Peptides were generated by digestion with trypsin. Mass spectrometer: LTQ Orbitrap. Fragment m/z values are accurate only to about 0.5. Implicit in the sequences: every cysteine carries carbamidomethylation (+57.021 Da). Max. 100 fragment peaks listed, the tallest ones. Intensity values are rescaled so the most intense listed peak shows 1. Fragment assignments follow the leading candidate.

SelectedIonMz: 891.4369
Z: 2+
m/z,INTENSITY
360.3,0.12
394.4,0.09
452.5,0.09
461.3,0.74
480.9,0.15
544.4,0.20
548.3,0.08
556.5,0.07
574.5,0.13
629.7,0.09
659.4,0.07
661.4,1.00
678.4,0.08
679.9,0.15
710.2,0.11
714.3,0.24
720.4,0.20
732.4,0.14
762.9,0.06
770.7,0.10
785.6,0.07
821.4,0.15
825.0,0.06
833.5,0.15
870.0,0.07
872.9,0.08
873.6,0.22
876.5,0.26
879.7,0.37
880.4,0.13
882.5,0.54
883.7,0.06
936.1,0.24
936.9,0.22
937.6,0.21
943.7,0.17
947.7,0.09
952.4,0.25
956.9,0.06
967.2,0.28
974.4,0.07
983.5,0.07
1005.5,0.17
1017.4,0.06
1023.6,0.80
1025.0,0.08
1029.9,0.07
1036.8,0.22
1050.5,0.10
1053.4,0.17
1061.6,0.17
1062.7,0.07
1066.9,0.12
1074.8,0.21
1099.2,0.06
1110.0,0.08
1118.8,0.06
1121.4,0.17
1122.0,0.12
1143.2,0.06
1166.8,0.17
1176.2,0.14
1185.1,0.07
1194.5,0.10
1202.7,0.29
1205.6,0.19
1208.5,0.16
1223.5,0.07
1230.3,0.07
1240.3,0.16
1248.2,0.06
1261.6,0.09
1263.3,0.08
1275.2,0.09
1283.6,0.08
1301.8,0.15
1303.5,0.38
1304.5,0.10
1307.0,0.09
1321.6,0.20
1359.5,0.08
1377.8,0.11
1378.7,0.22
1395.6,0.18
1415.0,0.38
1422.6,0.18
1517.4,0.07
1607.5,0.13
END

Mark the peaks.
360.3 is y4, 461.3 is y5 +T, 574.5 is y6 +L, 661.4 is y7 +S, 732.4 is y8 +A, 974.4 is y10 +EL, 544.4 is y11++ +L, 1202.7 is y12 +D, 1301.8 is y13 +V, 1415.0 is y14 +L, 937.6 is b8, 1050.5 is b9 +L, 1121.4 is b10 +A, 1208.5 is b11 +S, 1321.6 is b12 +L, 1422.6 is b13 +T, 556.5 is y6-H2O, 714.3 is y8-H2O, 1283.6 is y13-H2O, 710.2 is b7-H3PO4, 952.4 is b9-H3PO4, 1023.6 is b10-H3PO4, 1223.5 is b12-H3PO4, 1303.5 is b12-H2O, 882.5 is precursor-H2O++, 1304.5 is b12-H2O M+1

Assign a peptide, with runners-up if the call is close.
S(ph)AELVDLELASLTAGGR (99%)

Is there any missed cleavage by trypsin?
None.

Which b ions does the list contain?
b8, b9, b10, b11, b12 and b13.

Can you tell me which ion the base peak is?
m/z 661.4 represents y7, namely the last 7 residues (SLTAGGR), charge 1+.